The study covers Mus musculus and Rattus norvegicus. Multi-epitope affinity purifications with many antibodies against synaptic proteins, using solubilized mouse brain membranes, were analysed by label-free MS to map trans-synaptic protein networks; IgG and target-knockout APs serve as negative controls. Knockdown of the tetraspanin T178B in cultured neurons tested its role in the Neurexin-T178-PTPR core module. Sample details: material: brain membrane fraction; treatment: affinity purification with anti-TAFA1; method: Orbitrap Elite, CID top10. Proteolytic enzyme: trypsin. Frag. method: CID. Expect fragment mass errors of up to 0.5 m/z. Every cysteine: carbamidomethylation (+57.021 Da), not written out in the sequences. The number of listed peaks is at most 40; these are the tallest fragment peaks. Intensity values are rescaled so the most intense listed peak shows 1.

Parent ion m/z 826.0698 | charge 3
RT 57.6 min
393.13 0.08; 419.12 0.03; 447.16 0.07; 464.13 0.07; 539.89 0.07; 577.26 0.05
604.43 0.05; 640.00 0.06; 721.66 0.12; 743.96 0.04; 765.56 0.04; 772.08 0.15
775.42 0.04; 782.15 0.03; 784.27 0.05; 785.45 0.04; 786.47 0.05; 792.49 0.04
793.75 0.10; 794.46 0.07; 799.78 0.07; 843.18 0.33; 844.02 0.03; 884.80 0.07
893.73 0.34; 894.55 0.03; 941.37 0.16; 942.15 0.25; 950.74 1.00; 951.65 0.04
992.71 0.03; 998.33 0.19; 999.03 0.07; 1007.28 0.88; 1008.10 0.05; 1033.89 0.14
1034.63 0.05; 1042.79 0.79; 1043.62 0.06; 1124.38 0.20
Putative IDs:
1. NN[Deamidated]YALNTAATYAEPYRPVQYR (prob. 50%)
2. N[Deamidated]NYALNTAATYAEPYRPVQYR (prob. 45%)
Identified fragments (first sequence): 539.89: y8++ | 604.43: y9++ | 640.00: y10++ | 721.66: y11++ | 772.08: y12++ | 843.18: y14++ | 893.73: y15++ | 950.74: y16++ | 1007.28: y17++ | 1042.79: y18++ | 1124.38: y19++ | 393.13: b3 | 464.13: b4 | 577.26: b5 | 792.49: b7 | 941.37: y16-H2O++ | 447.16: b4-NH3 | 998.33: y17-H2O++ or y17-NH3++ | 1033.89: y18-H2O++ or y18-NH3++